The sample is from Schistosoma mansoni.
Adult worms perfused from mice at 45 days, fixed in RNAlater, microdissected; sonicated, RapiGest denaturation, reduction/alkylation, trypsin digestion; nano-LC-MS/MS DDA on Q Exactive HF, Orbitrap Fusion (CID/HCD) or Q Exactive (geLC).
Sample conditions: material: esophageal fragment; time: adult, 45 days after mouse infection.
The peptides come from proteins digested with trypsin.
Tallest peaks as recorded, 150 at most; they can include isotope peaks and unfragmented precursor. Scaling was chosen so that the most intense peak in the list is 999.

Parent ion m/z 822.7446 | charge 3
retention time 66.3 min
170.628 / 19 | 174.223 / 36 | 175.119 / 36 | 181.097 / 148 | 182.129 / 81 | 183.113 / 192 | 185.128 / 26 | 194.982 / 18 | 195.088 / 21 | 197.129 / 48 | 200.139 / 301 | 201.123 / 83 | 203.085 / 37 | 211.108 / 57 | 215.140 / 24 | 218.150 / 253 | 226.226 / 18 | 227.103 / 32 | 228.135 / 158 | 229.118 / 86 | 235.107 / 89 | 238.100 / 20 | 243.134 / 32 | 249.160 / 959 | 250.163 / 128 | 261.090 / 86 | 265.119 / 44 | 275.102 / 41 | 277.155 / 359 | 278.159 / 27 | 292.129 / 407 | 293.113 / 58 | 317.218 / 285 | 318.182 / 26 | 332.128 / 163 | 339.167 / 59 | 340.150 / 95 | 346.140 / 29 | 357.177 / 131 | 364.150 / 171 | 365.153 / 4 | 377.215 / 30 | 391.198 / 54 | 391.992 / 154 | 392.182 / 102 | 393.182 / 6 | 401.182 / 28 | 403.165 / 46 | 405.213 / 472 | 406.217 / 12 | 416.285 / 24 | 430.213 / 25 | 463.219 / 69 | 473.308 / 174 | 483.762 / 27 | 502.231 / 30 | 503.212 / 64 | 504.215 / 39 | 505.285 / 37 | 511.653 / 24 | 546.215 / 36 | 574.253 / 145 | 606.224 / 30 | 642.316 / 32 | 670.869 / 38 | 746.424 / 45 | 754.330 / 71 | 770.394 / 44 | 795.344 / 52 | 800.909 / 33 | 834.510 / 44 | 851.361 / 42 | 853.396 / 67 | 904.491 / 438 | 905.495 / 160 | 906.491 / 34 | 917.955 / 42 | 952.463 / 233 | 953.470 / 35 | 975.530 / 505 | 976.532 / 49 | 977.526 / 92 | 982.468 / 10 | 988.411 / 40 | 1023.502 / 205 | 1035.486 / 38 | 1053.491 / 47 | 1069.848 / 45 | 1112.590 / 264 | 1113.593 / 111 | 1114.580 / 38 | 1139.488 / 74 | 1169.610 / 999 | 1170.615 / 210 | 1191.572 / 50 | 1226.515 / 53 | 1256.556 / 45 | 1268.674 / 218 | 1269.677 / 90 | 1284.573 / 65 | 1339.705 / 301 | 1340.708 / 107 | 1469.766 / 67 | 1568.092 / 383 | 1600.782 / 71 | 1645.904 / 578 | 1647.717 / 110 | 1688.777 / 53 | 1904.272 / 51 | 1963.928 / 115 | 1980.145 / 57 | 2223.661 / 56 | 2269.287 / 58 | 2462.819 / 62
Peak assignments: 218.150 -> y2 +AK, 317.218 -> y3 +V, 416.285 -> y4 +V, 473.308 -> y5 +G, 746.424 -> y7 +C[Carbamidomethyl]L, 904.491 -> y9 +GT, 975.530 -> y10 +A, 1112.590 -> y11 +H, 1169.610 -> y12 +G, 1268.674 -> y13 +V, 1339.705 -> y14 +A, 277.155 -> b2 +LY, 405.213 -> b3 +Q, 200.139 -> y2-H2O, 201.123 -> y2-NH3, 249.160 -> a2, 377.215 -> a3, 195.088 -> int GH, 203.085 -> int AM, 211.108 -> int VE-H2O, 228.135 -> int QV, 229.118 -> int VE, 235.107 -> int YA, 261.090 -> int ME, 265.119 -> int EY-CO, 275.102 -> int EY-H2O, 292.129 -> int YQ, 293.113 -> int EY, 332.128 -> int AME, 339.167 -> int QVE-H2O, 346.140 -> int EYA-H2O, 357.177 -> int QVE, 364.150 -> int EYA, 391.198 -> int YQV, 392.182 -> int VEY, 403.165 -> int AMEA, 430.213 -> int C[Carbamidomethyl]LGV, 463.219 -> int VEYA, 250.163 -> a2+i, 278.159 -> b2+i, 365.153 -> int EYA+i, 393.182 -> int VEY+i, 406.217 -> b3+i, 905.495 -> y9+i, 906.491 -> y9+2i, 976.532 -> y10+i, 1113.593 -> y11+i, 1170.615 -> y12+i, 1269.677 -> y13+i, 1340.708 -> y14+i
Best candidate: LYQVEYAMEAVGHAGTC[Carbamidomethyl]LGVVAK (confidence 99%)
Modified residues: carbamidomethylation on C17; Molecular formula: C109H172N28O33S2; Calculated mass: 2465.2083 Da; Share of listed intensity explained: 65%; Protein's organism: Schistosoma mansoni